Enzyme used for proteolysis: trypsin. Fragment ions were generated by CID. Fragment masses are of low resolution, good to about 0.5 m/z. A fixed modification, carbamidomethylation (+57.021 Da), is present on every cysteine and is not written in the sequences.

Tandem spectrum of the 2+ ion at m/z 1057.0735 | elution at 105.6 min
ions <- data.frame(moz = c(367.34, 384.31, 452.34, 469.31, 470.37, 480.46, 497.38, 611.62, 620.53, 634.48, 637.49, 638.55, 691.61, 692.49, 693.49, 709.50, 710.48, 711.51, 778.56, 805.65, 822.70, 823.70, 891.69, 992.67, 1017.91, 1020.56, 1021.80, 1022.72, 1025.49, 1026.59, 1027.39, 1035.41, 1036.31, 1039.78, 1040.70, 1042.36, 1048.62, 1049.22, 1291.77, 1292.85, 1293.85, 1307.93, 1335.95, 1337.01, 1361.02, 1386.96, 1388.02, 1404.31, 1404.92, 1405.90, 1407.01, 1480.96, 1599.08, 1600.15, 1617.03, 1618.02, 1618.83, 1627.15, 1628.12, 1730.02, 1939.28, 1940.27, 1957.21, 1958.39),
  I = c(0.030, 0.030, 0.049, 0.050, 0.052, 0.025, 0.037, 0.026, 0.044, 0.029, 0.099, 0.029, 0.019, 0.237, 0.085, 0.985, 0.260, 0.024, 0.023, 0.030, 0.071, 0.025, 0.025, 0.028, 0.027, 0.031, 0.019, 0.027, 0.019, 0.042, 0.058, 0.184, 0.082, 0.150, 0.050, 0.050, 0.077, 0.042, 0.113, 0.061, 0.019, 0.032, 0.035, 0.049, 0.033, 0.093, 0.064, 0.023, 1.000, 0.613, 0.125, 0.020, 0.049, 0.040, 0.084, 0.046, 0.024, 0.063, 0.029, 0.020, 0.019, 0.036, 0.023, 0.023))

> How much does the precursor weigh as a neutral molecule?
From (m/z − 1.00728) × 2 we get 2112.132 Da.

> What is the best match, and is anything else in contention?
RLNLPDLPTTTIGSFPQSR
How sure: 0.99

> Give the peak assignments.
367.34 is b3-NH3, 384.31 is b3, 470.37 is y4-NH3, 480.46 is b4-NH3, 497.38 is b4, 634.48 is y5, 637.49 is y12-H2O²⁺, 691.61 is b6-H2O, 692.49 is b6-NH3, 693.49 is b6-NH3 iso1, 709.50 is b6, 710.48 is b6 iso1, 778.56 is y7, 805.65 is b7-NH3, 822.70 is b7, 823.70 is b7 iso1, 992.67 is y9, 1020.56 is b9, 1291.77 is y12, 1292.85 is y12 iso1, 1307.93 is a12, 1335.95 is b12, 1386.96 is y13-H2O, 1404.92 is y13, 1405.90 is y13 iso1, 1617.03 is y15, 1618.02 is y15 iso1, 1627.15 is b15, 1628.12 is b15 iso1, 1730.02 is y16, 1940.27 is y18-NH3, 1957.21 is y18, 1958.39 is y18 iso1

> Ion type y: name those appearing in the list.
y5, y7, y9, y12, y13, y15, y16 and y18.

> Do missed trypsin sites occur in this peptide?
The sequence shows 1: after R1.

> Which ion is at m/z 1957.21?
That's y18 at m/z 1957.21, in other words the last 18 residues (LNLPDLPTTTIGSFPQSR), charge 1+.